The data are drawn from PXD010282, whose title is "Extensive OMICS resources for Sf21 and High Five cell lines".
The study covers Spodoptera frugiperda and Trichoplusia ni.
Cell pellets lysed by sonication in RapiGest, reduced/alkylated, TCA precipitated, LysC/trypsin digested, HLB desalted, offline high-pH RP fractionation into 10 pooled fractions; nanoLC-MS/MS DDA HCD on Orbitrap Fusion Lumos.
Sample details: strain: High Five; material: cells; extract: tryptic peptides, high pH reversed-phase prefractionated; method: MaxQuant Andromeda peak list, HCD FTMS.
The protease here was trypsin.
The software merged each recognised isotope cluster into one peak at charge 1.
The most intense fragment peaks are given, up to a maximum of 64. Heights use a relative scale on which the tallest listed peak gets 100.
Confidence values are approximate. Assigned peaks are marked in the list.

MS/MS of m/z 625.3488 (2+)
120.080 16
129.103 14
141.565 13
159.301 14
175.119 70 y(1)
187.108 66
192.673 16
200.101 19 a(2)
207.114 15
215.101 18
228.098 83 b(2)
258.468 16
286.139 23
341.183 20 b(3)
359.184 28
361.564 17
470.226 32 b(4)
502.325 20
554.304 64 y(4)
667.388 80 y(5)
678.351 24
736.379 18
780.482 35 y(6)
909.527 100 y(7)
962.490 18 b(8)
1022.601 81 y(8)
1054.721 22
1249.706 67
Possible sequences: {"[Formyl]-AQLELLHELR": "medium, 80%"}
Measured neutral mass: 1248.683 Da